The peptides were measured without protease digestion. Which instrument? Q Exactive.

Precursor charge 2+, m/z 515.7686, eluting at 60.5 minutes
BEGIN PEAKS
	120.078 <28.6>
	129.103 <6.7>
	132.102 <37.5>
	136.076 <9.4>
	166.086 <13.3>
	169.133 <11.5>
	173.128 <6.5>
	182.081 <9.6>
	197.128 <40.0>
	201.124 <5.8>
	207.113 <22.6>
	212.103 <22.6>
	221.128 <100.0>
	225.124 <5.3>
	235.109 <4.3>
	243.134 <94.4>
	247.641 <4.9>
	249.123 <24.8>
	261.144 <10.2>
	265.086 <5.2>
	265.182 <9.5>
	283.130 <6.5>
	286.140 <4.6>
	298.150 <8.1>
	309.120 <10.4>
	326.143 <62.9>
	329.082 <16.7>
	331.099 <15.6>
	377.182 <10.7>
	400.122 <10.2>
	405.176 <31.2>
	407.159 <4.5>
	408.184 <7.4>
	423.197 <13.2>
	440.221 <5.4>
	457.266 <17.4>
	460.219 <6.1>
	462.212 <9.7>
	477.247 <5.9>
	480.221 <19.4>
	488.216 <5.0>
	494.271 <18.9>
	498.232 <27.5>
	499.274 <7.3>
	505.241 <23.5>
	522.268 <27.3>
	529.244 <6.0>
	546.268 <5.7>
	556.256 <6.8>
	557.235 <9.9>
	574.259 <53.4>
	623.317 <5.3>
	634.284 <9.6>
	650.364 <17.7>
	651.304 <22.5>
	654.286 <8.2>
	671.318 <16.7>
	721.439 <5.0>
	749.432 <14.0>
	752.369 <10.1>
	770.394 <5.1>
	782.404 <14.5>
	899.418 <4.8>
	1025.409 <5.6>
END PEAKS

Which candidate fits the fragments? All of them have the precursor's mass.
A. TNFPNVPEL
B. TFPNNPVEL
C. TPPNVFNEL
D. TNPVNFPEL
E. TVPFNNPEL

TFPNNPVEL, choice B. Matched b and y ions stand at 7 for A, 9 for B, 4 for C, 4 for D and 5 for E.

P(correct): 0.99
Labelled peaks:
132.102,y1
261.144,y2
457.266,y4
782.404,y7
249.123,b2
460.219,b4
574.259,b5
671.318,b6
899.418,b8
243.134,y2-H2O
556.256,b5-H2O
557.235,b5-NH3
654.286,b6-NH3
752.369,b7-H2O
221.128,a2
546.268,a5
169.133,int(PV-CO)
197.128,int(PV)
212.103,int(PN)
326.143,int(PNN)
423.197,int(PNNP)
522.268,int(PNNPV)